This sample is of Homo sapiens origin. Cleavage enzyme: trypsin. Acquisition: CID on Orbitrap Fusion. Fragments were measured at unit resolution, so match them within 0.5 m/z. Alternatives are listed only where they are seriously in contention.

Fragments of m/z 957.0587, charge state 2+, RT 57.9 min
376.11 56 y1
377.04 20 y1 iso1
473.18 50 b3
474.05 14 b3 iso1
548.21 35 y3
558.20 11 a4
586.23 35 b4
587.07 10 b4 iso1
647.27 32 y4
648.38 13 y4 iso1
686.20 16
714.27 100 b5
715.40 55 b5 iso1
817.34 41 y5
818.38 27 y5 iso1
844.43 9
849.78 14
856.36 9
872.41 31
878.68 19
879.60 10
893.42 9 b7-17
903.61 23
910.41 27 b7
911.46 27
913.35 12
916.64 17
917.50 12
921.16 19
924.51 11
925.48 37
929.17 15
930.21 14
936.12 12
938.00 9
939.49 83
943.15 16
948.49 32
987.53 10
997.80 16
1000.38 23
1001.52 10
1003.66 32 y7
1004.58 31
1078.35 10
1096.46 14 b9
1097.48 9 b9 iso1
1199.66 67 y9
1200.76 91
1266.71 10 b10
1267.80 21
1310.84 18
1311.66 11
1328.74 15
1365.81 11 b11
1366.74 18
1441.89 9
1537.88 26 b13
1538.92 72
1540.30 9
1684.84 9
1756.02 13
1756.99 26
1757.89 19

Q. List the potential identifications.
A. (+229.16)-GGEIQPVSVK(+42.01)VGDK(+229.16)
Probability correct: 99%

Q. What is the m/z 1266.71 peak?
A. The ion b10 accounts for m/z 1266.71: the first 10 residues (GGEIQPVSVK), charge 1+.